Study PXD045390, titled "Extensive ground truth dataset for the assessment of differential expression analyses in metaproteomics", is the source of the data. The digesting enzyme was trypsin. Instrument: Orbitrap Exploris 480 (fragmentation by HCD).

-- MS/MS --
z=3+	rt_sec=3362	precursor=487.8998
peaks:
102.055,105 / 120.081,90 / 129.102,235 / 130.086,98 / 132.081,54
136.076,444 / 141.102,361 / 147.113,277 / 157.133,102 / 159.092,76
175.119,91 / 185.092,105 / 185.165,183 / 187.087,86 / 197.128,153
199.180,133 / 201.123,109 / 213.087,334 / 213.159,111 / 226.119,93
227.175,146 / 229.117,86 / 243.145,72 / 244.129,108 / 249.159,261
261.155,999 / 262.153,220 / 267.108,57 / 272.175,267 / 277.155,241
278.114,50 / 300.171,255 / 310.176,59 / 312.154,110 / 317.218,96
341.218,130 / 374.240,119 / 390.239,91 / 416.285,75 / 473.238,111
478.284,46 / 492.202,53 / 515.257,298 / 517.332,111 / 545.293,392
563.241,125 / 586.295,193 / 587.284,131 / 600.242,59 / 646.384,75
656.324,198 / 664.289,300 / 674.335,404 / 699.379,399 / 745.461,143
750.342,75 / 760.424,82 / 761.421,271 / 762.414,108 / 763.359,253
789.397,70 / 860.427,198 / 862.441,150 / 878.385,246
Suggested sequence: EHFGETDETVGLK
Estimated probability: 90%
PTMs: none; Calculated monoisotopic mass: 1460.6783 Da; Intensity explained: 13%; Cleavages seen: 7 of 12; Neutral mass: 1460.678 Da; Order taken from the database: E1-H2, F3-E5, T6-D7, G11-L12
What each peak is: a1 (102.055); F immonium (120.081); y1-H2O (129.102); y1-NH3 (130.086); y1 (147.113); b2 (267.108); y3 (317.218); y4 (416.285); y5 (517.332); b5 (600.242); y6 (646.384); y8 (862.441)